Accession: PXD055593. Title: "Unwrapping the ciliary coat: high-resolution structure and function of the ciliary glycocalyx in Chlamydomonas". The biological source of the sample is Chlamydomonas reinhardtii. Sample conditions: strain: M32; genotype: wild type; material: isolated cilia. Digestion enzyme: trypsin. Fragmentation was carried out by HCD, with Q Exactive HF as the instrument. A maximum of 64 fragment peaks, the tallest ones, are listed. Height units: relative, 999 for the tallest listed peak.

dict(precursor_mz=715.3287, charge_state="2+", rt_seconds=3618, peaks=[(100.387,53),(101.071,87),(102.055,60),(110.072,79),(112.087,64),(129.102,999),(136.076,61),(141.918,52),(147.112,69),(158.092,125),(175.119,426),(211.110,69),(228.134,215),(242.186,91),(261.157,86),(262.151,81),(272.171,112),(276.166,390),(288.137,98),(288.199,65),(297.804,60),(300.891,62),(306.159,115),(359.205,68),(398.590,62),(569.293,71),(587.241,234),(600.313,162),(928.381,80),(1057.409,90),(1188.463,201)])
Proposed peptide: LKMEQDSYEMR
Conf.: 0.98
Precursor mass error: +3.6 ppm | Bonds covered: 4 of 10 | Measured neutral mass: 1428.643 Da | Order taken from the database: L1-K2, M3-E4, Q5-E9
Annotation:
| m/z | ion |
|---|---|
| 175.119 | y1 |
| 1188.463 | y9 |
| 158.092 | y1-NH3 |
| 306.159 | y2 |
| 242.186 | b2 |
| 101.071 | Q immonium |
| 928.381 | y7 |
| 112.087 | R-NH3 immonium |
| 136.076 | Y immonium |
| 102.055 | E immonium |